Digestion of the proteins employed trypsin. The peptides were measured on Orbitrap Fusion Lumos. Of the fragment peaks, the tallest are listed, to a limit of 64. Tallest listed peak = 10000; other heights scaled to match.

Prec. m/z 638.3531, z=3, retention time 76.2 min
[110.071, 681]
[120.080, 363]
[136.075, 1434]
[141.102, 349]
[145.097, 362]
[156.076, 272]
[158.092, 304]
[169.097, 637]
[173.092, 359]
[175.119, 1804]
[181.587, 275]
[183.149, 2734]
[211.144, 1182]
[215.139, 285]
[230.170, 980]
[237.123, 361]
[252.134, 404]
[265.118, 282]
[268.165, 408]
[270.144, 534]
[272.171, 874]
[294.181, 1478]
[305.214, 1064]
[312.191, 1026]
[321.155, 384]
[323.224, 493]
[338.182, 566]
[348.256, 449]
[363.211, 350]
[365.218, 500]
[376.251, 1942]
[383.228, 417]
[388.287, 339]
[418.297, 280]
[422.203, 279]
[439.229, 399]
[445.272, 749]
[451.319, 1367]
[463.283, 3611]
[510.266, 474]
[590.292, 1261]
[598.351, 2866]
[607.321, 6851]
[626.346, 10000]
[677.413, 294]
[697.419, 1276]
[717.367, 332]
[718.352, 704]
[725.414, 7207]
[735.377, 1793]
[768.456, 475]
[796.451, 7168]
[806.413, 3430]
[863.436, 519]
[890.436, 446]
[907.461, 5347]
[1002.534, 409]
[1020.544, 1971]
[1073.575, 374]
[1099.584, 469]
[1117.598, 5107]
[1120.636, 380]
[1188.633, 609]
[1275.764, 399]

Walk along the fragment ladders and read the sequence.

Precursor (3+) at m/z 638.3531: neutral mass 1912.037 Da.

In the y series, reading runs from the C-terminus and begins at water plus a proton (19.018):
y1 175.119: +156.101 = R
y2 338.182: +163.063 = Y
y3 439.229: +101.047 = T
y4 510.266: +71.037 = A
y5 607.321: +97.055 = P
y6 735.377: +128.056 = Q
y7 806.413: +71.036 = A
y8 907.461: +101.048 = T
y9 1020.544: +113.083 = L/I
y10 1117.598: +97.054 = P
y11 1188.633: +71.035 = A
Mass difference, last y ion to MH+: 724.41 = residues left unassigned

b ions, from the N-terminus, starting at a proton (1.007):
b1 376.251: +375.244 = A with the terminal +304.21
b2 463.283: +87.032 = S
b3 626.346: +163.063 = Y
b4 725.414: +99.068 = V
b5 796.451: +71.037 = A

Matched to [+304.2071]-ASYVAPLTAQPATYR, 1912.038 Da calc. Note that the steps do not separate L from I.

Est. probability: 99%
Peaks accounted for: b3 (626.346), b4 (725.414), b5 (796.451), y5 (607.321), y8 (907.461), y10 (1117.598), b2 (463.283), y7 (806.413), a3 (598.351), int. PL-CO (183.149), y9 (1020.544), b1 (376.251), y1 (175.119), y6 (735.377), int. PLT-H2O (294.181), Imm-Y (136.075), a4 (697.419), y5-NH3 (590.292), int. PL (211.144), whole tag (305.214), int. PLT (312.191), b2-H2O (445.272), y6-NH3 (718.352), int. AP (169.097), y11 (1188.633), y2 (338.182), int. PAT (270.144), a5 (768.456), y4 (510.266), y10-H2O (1099.584), a1 (348.256), y8-NH3 (890.436), int. APLT (383.228), y9-H2O (1002.534), int. VAP (268.165), int. PAT-H2O (252.134), y3 (439.229), y2-NH3 (321.155), int. TA-CO (145.097), int. TY-CO (237.123), int. TA (173.092), int. AP-CO (141.102), y6-H2O (717.367), y1-NH3 (158.092), int. LT (215.139), int. TY (265.118), y3-NH3 (422.203)